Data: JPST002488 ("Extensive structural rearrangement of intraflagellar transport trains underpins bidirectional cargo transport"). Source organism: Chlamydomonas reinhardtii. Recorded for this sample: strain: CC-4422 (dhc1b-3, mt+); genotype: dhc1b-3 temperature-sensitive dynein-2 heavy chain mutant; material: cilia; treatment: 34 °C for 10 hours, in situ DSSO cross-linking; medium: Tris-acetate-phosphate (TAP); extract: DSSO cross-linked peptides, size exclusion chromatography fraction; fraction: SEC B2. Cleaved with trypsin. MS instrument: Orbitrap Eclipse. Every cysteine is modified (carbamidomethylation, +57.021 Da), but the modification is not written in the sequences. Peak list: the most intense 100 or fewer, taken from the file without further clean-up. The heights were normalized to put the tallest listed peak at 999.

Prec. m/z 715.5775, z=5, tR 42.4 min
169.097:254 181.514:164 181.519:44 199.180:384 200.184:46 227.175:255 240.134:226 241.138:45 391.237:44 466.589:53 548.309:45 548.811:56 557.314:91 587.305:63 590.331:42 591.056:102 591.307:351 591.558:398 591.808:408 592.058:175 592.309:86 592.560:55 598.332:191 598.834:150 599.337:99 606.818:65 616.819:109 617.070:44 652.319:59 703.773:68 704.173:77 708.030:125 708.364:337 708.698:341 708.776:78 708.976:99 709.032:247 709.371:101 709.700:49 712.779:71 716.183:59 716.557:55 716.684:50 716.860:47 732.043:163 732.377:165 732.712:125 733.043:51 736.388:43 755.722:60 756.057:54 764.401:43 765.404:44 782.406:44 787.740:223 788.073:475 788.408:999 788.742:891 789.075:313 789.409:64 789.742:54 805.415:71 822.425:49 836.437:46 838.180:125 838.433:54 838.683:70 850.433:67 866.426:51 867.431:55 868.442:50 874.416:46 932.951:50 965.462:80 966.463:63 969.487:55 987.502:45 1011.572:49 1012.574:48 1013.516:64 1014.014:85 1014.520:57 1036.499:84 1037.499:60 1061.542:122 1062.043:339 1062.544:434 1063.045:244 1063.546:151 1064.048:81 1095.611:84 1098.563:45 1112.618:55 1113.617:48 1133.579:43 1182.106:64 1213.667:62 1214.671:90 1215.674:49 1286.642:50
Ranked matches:
  LLIEKLDADTTPAAPGFNVHIAHLADSGSLDMIK (0.90)
Error: -1.0 ppm
Matched intensity: 39%
Bonds covered: 10 of 33
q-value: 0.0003
Protein match: allantoinase (CHLRE_13g592050v5, A8IWA3)
Precursor neutral mass: 3572.851 Da
Order not shown by the fragments: I3-D9, P12-A14, P15-A22, H23-L24, S27-D31, M32-K34
Peak annotations:
mz,ion
199.180,a2
200.184,a2 iso1
227.175,b2
240.134,PAA internal
241.138,PAA internal iso1
391.237,y3
598.332,b11-H2O(2+)
598.834,b11-H2O(2+) iso1
599.337,b11-H2O(2+) iso2
652.319,PGFNVH internal
708.030,y20(3+)
787.740,y23(3+)
788.073,y23(3+) iso1
788.408,y23(3+) iso2
788.742,y23(3+) iso3
850.433,y8
965.462,y9
966.463,y9 iso1
1011.572,b9
1012.574,b9 iso1
1036.499,y10
1037.499,y10 iso1
1061.542,y20(2+)
1112.618,b10
1113.617,b10 iso1
1213.667,b11
1214.671,b11 iso1
1215.674,b11 iso2
1286.642,y12